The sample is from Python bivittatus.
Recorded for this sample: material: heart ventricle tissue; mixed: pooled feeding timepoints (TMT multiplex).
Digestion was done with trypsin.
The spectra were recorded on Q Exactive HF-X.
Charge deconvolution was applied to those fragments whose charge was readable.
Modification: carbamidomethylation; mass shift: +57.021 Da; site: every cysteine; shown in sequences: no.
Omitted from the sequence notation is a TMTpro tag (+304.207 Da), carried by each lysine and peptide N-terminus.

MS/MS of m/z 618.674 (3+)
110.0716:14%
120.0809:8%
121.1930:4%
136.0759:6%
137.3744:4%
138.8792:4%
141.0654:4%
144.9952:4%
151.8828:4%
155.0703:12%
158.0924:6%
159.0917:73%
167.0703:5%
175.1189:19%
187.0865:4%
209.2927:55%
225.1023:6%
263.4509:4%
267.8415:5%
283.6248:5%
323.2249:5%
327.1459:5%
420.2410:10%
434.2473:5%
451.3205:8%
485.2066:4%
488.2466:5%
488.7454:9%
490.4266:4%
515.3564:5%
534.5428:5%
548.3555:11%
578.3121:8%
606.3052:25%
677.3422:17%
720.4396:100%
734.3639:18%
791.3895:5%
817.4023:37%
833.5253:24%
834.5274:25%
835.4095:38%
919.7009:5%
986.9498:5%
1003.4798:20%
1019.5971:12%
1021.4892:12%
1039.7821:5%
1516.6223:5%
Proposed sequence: DGEAGTWITAFILR
How sure: confident
Other contenders: none found
Elemental formula: C79[13C]7H133N19[15N]2O24
Calculated monoisotopic mass: 1853.0008 Da
Species: Python bivittatus
Residues whose order the peaks leave open: G2-E3, T9-A10, F11-L13
Peak assignments:
110.0716:14% <unassigned>
120.0809:8% <imm. F>
121.1930:4% <unassigned>
136.0759:6% <unassigned>
137.3744:4% <unassigned>
138.8792:4% <unassigned>
141.0654:4% <unassigned>
144.9952:4% <unassigned>
151.8828:4% <unassigned>
155.0703:12% <unassigned>
158.0924:6% <y1-17>
159.0917:73% <imm. W>
167.0703:5% <unassigned>
175.1189:19% <y1>
187.0865:4% <unassigned>
209.2927:55% <unassigned>
225.1023:6% <unassigned>
263.4509:4% <unassigned>
267.8415:5% <unassigned>
283.6248:5% <unassigned>
323.2249:5% <unassigned>
327.1459:5% <unassigned>
420.2410:10% <b1>
434.2473:5% <unassigned>
451.3205:8% <unassigned>
485.2066:4% <unassigned>
488.2466:5% <unassigned>
488.7454:9% <unassigned>
490.4266:4% <unassigned>
515.3564:5% <unassigned>
534.5428:5% <unassigned>
548.3555:11% <y4>
578.3121:8% <a3>
606.3052:25% <b3>
677.3422:17% <b4>
720.4396:100% <y6>
734.3639:18% <b5>
791.3895:5% <unassigned>
817.4023:37% <b6-18>
833.5253:24% <y7>
834.5274:25% <y7 13C>
835.4095:38% <b6>
919.7009:5% <unassigned>
986.9498:5% <unassigned>
1003.4798:20% <b7-18>
1019.5971:12% <y8>
1021.4892:12% <b7>
1039.7821:5% <unassigned>
1516.6223:5% <unassigned>